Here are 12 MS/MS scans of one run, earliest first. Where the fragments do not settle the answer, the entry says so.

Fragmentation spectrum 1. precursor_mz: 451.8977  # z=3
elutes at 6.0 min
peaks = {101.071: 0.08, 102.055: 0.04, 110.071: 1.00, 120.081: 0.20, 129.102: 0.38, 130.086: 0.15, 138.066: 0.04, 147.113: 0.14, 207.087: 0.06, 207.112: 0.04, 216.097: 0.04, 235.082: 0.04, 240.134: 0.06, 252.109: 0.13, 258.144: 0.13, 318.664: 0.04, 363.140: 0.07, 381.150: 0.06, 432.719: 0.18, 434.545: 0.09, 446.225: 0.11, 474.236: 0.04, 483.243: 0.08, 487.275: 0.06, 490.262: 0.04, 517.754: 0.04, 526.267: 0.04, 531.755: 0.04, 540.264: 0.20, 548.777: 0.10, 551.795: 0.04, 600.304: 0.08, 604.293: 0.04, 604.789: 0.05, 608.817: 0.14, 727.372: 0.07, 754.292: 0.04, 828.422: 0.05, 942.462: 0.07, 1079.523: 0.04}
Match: HNEVRIDTNQK
Assignment confidence: high
Source protein: ATP-binding cassette sub-family C member 2 (ABCC2, Q92887)
Ions assigned:
110.07 H immonium
129.10 y1-H2O
540.26 b9^2
432.72 b7^2
130.09 y1-NH3
608.82 y10^2
147.11 y1
252.11 b2
258.14 y2-NH3
446.23 precursor-NH3^3
483.24 b8^2
101.07 Q immonium
600.30 y10-NH3^2
363.14 b3-H2O
381.15 b3
487.28 y8^2
604.79 b10^2 M+1
318.66 b5^2
490.26 y4
235.08 b2-NH3
474.24 b8-H2O^2
604.29 b10^2
102.06 E immonium
216.10 int TN
551.80 y9^2
531.76 b9-NH3^2
1079.52 b9

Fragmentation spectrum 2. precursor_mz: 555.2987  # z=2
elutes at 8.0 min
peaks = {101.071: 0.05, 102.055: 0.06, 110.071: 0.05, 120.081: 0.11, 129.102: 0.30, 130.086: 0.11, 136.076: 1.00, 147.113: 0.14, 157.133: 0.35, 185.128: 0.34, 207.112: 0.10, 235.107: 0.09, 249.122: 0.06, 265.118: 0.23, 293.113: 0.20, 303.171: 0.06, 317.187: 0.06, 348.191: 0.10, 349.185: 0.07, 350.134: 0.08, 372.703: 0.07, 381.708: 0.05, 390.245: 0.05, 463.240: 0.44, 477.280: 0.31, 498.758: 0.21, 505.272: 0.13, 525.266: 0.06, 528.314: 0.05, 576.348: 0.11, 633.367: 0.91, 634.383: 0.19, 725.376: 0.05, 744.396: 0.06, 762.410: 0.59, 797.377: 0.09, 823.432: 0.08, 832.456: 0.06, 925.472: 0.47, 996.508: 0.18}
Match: LAYEGVSSRK
Assignment confidence: very high
Source protein: NLR family member X1 (NLRX1, Q86UT6)
Ions assigned:
136.08 Y immonium
633.37 y6
762.41 y7
925.47 y8
463.24 y8^2
157.13 a2
185.13 b2
477.28 y4
129.10 y1-H2O
265.12 int YE-CO
498.76 y9^2
293.11 int YE
996.51 y9
147.11 y1
130.09 y1-NH3
576.35 y5
348.19 b3
207.11 int AY-CO
235.11 int AY
350.13 int YEG
372.70 y7-H2O^2
744.40 y7-H2O
317.19 y6^2
102.06 E immonium
381.71 y7^2
390.25 y3

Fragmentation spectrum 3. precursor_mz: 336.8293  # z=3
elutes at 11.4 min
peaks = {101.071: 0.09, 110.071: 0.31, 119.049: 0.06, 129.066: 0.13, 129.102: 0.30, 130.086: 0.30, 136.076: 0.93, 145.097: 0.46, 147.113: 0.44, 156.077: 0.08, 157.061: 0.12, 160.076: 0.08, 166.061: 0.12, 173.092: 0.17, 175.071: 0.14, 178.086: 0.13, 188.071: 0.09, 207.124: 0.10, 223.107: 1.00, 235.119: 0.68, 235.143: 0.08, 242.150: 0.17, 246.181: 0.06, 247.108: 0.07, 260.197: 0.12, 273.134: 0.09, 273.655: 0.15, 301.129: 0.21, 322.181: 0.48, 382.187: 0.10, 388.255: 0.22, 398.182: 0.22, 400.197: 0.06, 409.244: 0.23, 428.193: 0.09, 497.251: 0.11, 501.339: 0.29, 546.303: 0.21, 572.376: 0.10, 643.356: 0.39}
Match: N(deam)SYPHYVK
Assignment confidence: very high
Source protein: NADH-ubiquinone oxidoreductase chain 5 (MT-ND5, P03915)
Ions assigned:
136.08 Y immonium
322.18 y5^2
147.11 y1
643.36 y5
110.07 H immonium
129.10 y1-H2O
130.09 y1-NH3
409.24 y3
398.18 int YPH
546.30 y4
273.66 y4^2
175.07 a2
497.25 int PHYV
400.20 int HYV
246.18 y2

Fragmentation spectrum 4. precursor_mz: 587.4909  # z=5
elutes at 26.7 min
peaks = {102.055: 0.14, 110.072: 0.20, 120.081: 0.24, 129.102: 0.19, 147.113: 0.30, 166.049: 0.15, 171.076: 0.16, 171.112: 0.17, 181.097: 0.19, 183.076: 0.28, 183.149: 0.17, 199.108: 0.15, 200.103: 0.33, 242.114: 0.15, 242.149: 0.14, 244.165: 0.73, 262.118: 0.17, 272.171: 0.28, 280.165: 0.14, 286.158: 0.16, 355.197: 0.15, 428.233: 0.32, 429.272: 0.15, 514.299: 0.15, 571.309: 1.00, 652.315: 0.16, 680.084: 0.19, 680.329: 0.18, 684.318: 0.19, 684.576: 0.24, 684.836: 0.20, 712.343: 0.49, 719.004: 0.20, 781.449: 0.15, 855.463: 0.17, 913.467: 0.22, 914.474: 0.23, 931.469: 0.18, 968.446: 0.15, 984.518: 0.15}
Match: AQEDLEGRTQHETTRDPSTPLPTEPK
Assignment confidence: low
Ions assigned:
571.31 y5
244.17 y2
200.10 b2
147.11 y1
183.08 b2-NH3
110.07 H immonium
129.10 y1-H2O
286.16 y5^2
355.20 y3-H2O
781.45 y7
102.06 E immonium

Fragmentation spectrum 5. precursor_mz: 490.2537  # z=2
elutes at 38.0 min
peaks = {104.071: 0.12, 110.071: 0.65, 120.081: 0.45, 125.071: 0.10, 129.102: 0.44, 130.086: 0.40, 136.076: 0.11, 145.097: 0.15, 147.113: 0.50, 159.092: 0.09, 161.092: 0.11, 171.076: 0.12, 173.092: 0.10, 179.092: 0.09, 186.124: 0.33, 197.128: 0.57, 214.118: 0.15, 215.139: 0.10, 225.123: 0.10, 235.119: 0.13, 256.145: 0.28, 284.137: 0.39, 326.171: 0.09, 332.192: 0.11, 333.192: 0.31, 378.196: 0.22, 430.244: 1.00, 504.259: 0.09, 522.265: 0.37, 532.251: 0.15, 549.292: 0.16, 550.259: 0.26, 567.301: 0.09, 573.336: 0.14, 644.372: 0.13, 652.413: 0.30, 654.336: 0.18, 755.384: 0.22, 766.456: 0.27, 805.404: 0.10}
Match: (pyro)-QLTSHPWK
Assignment confidence: very high
Source protein: Alkylglycerol monooxygenase (AGMO, Q6ZNB7)
Ions assigned:
430.24 y3
110.07 H immonium
197.13 a2
147.11 y1
129.10 y1-H2O
130.09 y1-NH3
284.14 int PW
522.27 a5
333.19 y2
256.15 int PW-CO
550.26 b5
755.38 y6
378.20 y6^2
654.34 y5
549.29 y4-H2O
532.25 b5-H2O
235.12 int HP
225.12 b2
215.14 int LT
159.09 W immonium
567.30 y4
326.17 b3

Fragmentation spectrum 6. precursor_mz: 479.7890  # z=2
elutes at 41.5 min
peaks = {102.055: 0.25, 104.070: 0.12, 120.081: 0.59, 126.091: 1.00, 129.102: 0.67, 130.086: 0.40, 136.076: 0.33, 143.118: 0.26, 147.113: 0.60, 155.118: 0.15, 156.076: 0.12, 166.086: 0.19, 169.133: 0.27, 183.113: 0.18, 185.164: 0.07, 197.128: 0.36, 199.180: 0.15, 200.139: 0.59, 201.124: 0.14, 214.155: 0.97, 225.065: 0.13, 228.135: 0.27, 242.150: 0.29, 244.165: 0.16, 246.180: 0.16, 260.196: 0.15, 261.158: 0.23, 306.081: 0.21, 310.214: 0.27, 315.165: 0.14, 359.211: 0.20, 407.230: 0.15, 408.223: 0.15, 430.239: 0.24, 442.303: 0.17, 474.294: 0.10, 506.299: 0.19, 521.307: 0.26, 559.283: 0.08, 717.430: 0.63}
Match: (ac)-KAPVLFNK
Assignment confidence: very high
Source protein: NAD(P) transhydrogenase, mitochondrial (NNT, Q13423)
Ions assigned:
214.16 a2
129.10 y1-H2O
717.43 y6
147.11 y1
120.08 F immonium
130.09 y1-NH3
242.15 b2
310.21 int PVL
521.31 y4
143.12 a1
261.16 y2
408.22 y3

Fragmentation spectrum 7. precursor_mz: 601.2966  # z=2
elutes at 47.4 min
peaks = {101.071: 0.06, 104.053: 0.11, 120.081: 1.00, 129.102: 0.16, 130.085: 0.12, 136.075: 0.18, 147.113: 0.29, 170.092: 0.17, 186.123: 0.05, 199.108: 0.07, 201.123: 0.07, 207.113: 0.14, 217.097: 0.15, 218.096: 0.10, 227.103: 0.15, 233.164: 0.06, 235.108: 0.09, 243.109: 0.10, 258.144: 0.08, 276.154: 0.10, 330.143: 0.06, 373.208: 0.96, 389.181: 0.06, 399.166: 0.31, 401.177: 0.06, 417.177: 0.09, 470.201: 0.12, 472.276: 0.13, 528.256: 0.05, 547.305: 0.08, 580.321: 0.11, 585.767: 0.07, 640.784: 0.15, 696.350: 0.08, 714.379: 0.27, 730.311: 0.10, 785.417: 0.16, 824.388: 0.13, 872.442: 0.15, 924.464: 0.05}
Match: (pyro)-QAFSANQVPEK
Assignment confidence: very high
Source protein: All-trans-retinol 13,14-reductase (RETSAT, Q6NUM9)
Ions assigned:
120.08 F immonium
373.21 y3
399.17 b4-H2O
147.11 y1
714.38 y6
785.42 y7
129.10 y1-H2O
217.10 int FS-H2O
227.10 int PE
872.44 y8
207.11 int FS-CO
472.28 y4
470.20 b5-H2O
130.09 y1-NH3
243.11 int NQ
730.31 b7
276.15 y2
417.18 b4
235.11 int FS
258.14 y2-H2O
199.11 int PE-CO
389.18 a4
101.07 Q immonium
330.14 b3
401.18 int SANQ

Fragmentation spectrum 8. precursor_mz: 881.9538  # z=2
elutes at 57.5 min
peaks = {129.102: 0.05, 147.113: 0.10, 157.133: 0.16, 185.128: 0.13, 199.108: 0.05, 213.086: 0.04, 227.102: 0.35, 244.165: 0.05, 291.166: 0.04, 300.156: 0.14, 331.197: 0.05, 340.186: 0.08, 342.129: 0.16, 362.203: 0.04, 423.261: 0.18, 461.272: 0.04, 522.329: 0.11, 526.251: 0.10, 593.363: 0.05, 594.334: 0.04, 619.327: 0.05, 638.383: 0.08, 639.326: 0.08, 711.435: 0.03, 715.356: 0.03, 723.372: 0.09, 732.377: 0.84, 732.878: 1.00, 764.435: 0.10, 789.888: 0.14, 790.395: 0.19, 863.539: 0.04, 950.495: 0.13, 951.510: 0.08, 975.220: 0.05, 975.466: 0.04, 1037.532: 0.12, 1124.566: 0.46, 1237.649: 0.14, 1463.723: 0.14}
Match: ALDPEISSGEGLRYQK
Assignment confidence: very high
Source protein: Desmocollin-1 (DSC1, Q08554)
Ions assigned:
732.88 y13^2 M+1
732.38 y13^2
1124.57 y10
227.10 int PE
790.40 y14^2 M+1
342.13 int DPE
157.13 a2
1237.65 y11
1463.72 y13
300.16 b3
789.89 y14^2
950.50 y8
185.13 b2
1037.53 y9
764.44 y6
526.25 b5
147.11 y1
723.37 y13-H2O^2
340.19 int PEI
639.33 b6
199.11 int PE-CO
619.33 y11^2
129.10 y1-H2O
213.09 int DP
594.33 y4

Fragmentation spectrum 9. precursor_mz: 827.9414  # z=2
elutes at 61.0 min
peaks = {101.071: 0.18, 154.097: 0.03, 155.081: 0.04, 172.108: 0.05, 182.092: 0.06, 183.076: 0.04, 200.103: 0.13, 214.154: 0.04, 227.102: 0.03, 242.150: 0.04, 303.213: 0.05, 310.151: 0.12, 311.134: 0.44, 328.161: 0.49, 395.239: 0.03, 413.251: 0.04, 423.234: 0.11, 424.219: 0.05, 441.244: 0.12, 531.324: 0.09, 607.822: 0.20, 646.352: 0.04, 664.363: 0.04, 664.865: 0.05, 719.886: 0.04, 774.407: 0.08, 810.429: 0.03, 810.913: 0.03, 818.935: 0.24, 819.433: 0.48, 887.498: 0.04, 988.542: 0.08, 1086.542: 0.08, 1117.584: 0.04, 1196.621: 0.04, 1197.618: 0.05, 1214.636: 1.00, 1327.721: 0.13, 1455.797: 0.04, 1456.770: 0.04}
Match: QAQLPETIQDVERK
Assignment confidence: very high
Source protein: Solute carrier family 22 member 7 (SLC22A7, Q9Y694)
Ions assigned:
1214.64 y10
328.16 b3
819.43 precursor-NH3^2
311.13 b3-NH3
818.94 precursor-H2O^2
607.82 y10^2
101.07 a1
1327.72 y11
200.10 b2
310.15 b3-H2O
441.24 b4
423.23 b4-H2O
531.32 y4
988.54 y8
774.41 y6
182.09 b2-H2O
424.22 b4-NH3
664.87 y11^2 M+1
303.21 y2
1197.62 y10-NH3
172.11 a2
719.89 y12-NH3^2
214.15 int QL-CO
664.36 y11^2
242.15 int QL
413.25 a4
887.50 y7
646.35 y5
1117.58 y9
183.08 b2-NH3
1196.62 y10-H2O
227.10 int PE

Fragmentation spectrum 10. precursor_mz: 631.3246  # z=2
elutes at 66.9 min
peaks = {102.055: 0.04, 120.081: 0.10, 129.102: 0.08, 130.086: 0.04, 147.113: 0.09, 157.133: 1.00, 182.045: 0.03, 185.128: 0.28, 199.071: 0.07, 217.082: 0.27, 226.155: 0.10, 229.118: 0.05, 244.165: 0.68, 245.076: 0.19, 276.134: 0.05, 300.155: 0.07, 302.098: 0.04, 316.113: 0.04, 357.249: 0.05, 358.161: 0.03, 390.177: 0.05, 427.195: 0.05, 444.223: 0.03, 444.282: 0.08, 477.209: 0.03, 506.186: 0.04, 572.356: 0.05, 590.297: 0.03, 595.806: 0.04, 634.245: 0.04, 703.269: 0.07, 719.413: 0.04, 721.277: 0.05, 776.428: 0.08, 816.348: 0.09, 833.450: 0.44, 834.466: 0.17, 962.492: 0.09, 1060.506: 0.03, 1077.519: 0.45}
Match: ALN(deam)EGGFQSIPK
Assignment confidence: very high
Source protein: Electron transfer flavoprotein-ubiquinone oxidoreductase, mitochondrial (ETFDH, Q16134)
Ions assigned:
157.13 a2
244.17 y2
1077.52 y10
833.45 y8
185.13 b2
217.08 int N(deam)E-CO
245.08 int N(deam)E
120.08 F immonium
226.16 y2-H2O
147.11 y1
962.49 y9
776.43 y7
444.28 y4
129.10 y1-H2O
300.16 b3
390.18 int GGFQ
357.25 y3
276.13 int FQ
229.12 int LN(deam)
719.41 y6
302.10 int N(deam)EG
595.81 y11^2
102.06 E immonium
130.09 y1-NH3
358.16 int LN(deam)E

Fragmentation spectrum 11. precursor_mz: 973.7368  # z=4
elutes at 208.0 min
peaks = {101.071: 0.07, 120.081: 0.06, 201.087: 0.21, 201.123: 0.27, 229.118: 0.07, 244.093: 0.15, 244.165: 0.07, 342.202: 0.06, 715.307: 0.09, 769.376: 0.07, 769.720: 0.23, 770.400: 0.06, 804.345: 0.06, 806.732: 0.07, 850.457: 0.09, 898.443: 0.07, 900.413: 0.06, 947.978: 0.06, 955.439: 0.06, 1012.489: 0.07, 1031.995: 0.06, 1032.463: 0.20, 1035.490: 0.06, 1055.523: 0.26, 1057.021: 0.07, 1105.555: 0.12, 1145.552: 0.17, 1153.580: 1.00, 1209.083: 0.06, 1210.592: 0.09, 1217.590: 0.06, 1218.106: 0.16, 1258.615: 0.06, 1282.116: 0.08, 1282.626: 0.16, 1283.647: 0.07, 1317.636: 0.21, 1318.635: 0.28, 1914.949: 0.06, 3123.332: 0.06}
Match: EVNENFAIDLIAEQPVSEVETRVIAC(cam)DGGGGALGHPK
Assignment confidence: high
Source protein: NADH dehydrogenase [ubiquinone] iron-sulfur protein 6, mitochondrial (NDUFS6, O75380)
Ions assigned:
1153.58 y23^2
201.12 a2
1055.52 y21^2
1317.64 y26^2
201.09 int AE
1032.46 b9
1145.55 b10
1282.63 y25^2 M+1
244.09 int NE
715.31 b6-H2O
850.46 y10
1282.12 y25^2
101.07 Q immonium
244.17 y2
229.12 b2
769.38 y23^3
1283.65 b23-NH3^2
900.41 b8-NH3
1258.62 b11
804.35 b7
1217.59 y24^2
1209.08 y24-NH3^2
120.08 F immonium
342.20 int IDL

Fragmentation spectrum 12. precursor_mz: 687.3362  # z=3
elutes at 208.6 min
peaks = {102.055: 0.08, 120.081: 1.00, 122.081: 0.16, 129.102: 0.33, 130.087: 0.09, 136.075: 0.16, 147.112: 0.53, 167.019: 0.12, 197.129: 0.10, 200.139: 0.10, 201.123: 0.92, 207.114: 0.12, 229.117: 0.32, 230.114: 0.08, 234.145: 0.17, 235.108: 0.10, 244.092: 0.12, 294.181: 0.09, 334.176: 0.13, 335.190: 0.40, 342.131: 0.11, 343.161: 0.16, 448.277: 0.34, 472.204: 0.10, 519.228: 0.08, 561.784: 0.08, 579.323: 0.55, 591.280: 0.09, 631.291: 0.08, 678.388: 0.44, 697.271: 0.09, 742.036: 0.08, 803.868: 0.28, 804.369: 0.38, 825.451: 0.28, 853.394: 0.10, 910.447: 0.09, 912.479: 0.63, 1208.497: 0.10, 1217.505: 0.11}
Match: DLNETM(ox)LDSLSFVMLTSK
Assignment confidence: very high
Source protein: 7-alpha-hydroxycholest-4-en-3-one 12-alpha-hydroxylase (CYP8B1, Q9UNU6)
Ions assigned:
120.08 F immonium
201.12 a2
912.48 y8
579.32 y5
147.11 y1
678.39 y6
335.19 y3
448.28 y4
129.10 y1-H2O
229.12 b2
825.45 y7
234.15 y2
343.16 b3
334.18 int SFV
244.09 int NE
207.11 int SF-CO
235.11 int SF
472.20 b4
130.09 y1-NH3
102.06 E immonium

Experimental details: Taxonomy: Homo sapiens. Digestion protease: trypsin. The fragmentation method was HCD.